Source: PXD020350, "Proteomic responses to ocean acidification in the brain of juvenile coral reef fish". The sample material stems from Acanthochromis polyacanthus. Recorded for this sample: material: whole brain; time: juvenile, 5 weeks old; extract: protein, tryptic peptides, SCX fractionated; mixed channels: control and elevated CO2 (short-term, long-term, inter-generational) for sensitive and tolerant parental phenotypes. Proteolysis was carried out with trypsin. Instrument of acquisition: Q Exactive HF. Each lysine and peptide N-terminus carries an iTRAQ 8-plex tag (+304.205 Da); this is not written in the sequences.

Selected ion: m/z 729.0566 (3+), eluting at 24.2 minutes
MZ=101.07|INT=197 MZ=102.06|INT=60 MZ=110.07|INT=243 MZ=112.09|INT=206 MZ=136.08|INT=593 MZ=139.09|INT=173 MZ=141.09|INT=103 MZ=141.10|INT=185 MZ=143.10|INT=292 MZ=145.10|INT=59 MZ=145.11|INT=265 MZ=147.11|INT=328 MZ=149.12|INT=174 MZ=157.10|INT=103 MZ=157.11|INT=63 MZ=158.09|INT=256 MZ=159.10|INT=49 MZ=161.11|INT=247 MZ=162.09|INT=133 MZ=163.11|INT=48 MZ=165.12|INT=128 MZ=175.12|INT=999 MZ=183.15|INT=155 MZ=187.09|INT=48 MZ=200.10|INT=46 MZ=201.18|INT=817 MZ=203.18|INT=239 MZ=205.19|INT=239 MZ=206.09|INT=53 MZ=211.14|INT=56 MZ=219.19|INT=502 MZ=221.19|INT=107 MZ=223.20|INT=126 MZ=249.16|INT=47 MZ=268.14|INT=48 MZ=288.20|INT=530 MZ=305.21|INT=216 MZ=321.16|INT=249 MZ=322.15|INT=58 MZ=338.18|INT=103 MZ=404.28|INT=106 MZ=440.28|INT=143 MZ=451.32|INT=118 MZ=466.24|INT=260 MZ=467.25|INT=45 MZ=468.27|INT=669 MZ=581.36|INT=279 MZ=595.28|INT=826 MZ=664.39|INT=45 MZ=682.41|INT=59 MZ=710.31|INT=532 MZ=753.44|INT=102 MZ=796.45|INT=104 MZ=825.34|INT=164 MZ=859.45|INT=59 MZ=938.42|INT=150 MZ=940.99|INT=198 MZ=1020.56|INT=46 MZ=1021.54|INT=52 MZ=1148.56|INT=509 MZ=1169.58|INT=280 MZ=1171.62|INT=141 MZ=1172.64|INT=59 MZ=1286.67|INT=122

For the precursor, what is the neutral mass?
It is 2184.148 Da, since (m/z − 1.00728) × 3 gives that value.

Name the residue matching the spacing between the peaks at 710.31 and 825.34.
The interval measures 115.03 and matches aspartate (D), residue mass 115.03.

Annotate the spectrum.
175.12 y1 +R, 338.18 y2 +Y, 466.24 y3 +Q, 595.28 y4 +E, 710.31 y5 +D, 825.34 y6 +D, 938.42 y7 +L, 1148.56 y9 +PL, 859.45 y14++, 468.27 b1 +Y, 581.36 b2 +L, 682.41 b3 +T, 753.44 b4 +A, 157.11 y1-H2O, 158.09 y1-NH3, 321.16 y2-NH3, 1286.67 y10-H2O, 664.39 b3-H2O, 440.28 a1, 183.15 int. PL-CO, 200.10 int. AQ, 211.14 int. PL, 101.07 imm Q, 102.06 imm E, 112.09 imm R-NH3, 136.08 imm Y, 305.21 tag ion

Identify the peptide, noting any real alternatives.
  YLTAQRPLLDDEQYR (prob. 0.99)